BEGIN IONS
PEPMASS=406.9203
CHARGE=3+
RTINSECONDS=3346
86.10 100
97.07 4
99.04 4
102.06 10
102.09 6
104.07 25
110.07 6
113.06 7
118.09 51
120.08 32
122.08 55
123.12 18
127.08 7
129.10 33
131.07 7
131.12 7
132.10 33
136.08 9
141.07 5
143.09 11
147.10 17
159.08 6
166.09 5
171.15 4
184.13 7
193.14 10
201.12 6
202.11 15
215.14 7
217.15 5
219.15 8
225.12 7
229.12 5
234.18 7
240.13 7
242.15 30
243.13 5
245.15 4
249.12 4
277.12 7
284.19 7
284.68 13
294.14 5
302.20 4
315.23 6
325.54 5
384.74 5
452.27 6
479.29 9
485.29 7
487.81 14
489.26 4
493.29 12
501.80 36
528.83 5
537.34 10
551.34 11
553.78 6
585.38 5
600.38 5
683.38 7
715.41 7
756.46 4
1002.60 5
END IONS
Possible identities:
1. KEKKIEFVVV (90%)
Elemental formula: C58H99N13O15
Theoretical neutral mass: 1217.7384 Da
Matched intensity: 35%
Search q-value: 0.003
From protein: Trifunctional purine biosynthetic protein adenosine-3 (GART, P22102)
Position in protein: 63-72
Peak identities: y1 118.09, y2 217.15, b6 756.46, b7 2+ 452.27, b8 1002.60, b8 2+ 501.80, b9 2+ 551.34, b2-H2O 240.13, b8-NH3 2+ 493.29, immonium L/I 86.10, immonium E 102.06, immonium F 120.08

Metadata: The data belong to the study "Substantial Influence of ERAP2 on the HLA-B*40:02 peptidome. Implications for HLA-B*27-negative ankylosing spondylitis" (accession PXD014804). Sample origin: Homo sapiens. Sample details: strain: HMy2.C1R transfected with HLA-B*40:02; material: B lymphoblastoid cells; extract: HLA class I-bound peptides (W6/32 immunoaffinity, acid elution). No protease was added before measurement. Acquisition details: instrument Q Exactive, fragmentation HCD.